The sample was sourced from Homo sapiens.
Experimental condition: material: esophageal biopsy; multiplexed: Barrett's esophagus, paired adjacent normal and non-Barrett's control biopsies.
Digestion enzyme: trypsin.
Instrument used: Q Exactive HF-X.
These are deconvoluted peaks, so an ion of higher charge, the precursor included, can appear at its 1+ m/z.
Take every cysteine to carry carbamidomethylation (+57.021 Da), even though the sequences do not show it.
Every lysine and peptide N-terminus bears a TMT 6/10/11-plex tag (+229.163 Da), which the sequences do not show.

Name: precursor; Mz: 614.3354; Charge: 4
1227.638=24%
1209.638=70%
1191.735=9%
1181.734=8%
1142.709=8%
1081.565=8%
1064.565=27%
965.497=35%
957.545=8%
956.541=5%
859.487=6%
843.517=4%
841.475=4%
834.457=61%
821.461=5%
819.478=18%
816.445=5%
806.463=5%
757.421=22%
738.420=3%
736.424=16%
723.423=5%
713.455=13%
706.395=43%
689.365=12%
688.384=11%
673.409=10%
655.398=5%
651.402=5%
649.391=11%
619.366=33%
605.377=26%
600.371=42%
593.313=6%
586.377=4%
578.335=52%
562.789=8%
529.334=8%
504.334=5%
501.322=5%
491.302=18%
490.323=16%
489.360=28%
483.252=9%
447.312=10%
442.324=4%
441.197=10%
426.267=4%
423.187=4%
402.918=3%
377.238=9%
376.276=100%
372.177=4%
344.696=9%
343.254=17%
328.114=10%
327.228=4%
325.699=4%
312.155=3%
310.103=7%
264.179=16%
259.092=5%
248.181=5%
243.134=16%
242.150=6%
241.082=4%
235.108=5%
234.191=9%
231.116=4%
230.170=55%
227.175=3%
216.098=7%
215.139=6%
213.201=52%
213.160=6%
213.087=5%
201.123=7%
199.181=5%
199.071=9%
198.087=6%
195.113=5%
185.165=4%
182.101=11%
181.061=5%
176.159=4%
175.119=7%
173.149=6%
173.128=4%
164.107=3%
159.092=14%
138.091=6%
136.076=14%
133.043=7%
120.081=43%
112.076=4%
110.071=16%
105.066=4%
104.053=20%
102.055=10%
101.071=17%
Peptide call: FLESQMVIEESILQSDK [very strong]
Modifications: only the fixed ones
Chemical formula: C103[13C]8H182N22[15N]2O35S
Theoretical neutral mass: 2453.3129 Da
Precursor mass error: -0.2 ppm
Matched intensity: 44%
Backbone bonds with an ion: 11 of 16
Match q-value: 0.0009
Source protein: Guanylate-binding protein 6 (GBP6, Q6ZN66)
Position in protein: 463-479
Organism: Homo sapiens
Measured neutral mass: 2453.312 Da
Order taken from the database: I8-I12, L13-Q14
Identified fragments:
| m/z | ion |
|---|---|
| 376.28 | y1 |
| 491.30 | y2 |
| 578.34 | y3 |
| 819.48 | y5 |
| 377.24 | b1 |
| 490.32 | b2 |
| 619.37 | b3 |
| 706.40 | b4 |
| 834.46 | b5 |
| 965.50 | b6 |
| 1064.57 | b7 |
| 689.37 | y4-NH3 |
| 344.70 | y4-H2O++ |
| 688.38 | b4-H2O |
| 816.45 | b5-H2O |
| 806.46 | a5 |
| 372.18 | IEE internal |
| 101.07 | immonium Q |
| 102.06 | immonium E |
| 104.05 | immonium M |
| 120.08 | immonium F |
| 230.17 | cleaved tag |